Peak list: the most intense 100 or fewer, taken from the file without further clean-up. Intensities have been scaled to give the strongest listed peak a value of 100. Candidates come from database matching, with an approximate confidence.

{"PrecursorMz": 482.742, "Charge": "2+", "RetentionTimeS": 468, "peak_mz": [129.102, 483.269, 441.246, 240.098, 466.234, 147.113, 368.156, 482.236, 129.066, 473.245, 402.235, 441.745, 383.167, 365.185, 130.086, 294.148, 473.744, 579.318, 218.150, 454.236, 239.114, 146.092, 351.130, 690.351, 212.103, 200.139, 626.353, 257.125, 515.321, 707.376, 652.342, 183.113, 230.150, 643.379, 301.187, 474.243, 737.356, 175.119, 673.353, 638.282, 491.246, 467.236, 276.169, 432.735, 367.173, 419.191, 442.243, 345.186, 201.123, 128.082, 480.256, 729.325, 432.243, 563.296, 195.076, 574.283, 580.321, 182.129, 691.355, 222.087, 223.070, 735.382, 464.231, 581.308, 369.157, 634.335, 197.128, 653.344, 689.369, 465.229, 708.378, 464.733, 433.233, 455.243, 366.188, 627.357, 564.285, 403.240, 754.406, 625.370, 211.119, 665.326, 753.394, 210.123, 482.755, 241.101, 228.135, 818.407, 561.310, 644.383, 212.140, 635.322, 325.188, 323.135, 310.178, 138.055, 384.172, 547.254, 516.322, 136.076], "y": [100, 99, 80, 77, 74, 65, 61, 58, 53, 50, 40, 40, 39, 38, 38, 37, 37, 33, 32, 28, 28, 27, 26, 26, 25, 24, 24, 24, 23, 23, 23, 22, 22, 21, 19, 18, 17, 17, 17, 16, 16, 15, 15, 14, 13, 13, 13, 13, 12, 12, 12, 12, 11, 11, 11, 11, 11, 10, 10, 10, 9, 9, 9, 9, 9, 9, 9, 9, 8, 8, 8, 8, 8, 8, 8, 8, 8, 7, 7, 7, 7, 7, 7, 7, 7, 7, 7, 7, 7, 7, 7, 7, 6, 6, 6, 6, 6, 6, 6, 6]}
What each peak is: y1 = 147.11 | y2 = 218.15 | y5 = 491.25 | y6 = 638.28 | y7 = 737.36 | b2 = 228.14 | y1-H2O = 129.10 | y1-NH3 = 130.09 | y2-NH3 = 201.12 | y6-CH4SO = 574.28 | y7-CH4SO = 673.35 | y8-H2O = 818.41 | b2-H2O = 210.12 | b3-NH3 = 310.18 | b7-H2O = 729.33 | a2 = 200.14
Candidate: QVVM[Oxidation]SADAK, 99%
Formula: C39H69N11O15S
Intensity explained: 19%
Further peaks fit a co-eluting peptide: QQQLTAM[Oxidation]K [z=2] - b2 = 257.13 | y2 = 294.15 | y3 = 365.19 | y4 = 466.23 | y5 = 579.32 | y6 = 707.38

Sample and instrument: Sample details: strain: H9c2. Proteolysis was carried out with trypsin. The data were collected using HCD fragmentation.